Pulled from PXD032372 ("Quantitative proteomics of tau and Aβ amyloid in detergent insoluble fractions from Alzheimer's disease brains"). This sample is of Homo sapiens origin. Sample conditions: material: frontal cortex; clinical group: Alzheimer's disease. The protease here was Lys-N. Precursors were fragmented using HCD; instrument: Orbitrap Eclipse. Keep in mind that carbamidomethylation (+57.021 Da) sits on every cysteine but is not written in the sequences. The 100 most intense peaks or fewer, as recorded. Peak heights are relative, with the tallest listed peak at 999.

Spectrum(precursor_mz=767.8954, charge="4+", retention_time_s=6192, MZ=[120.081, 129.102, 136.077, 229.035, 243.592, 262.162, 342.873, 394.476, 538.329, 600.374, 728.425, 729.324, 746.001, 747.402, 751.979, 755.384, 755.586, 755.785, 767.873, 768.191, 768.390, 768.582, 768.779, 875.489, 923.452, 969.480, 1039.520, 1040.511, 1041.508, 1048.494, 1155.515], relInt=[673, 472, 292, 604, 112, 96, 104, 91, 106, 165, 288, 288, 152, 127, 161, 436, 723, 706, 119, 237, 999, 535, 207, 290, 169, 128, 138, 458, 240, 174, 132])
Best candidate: KSALTVQFVTGTFIEKYDPTIEDFYR [uncertain, 60%]
Precursor neutral mass: 3067.552 Da
Interpreted peaks:
F immonium 120.081
Y immonium 136.077
b6 600.374
b7 728.425
y5 729.324
b8 875.489
y8 1040.511
y8+i 1041.508
y9 1155.515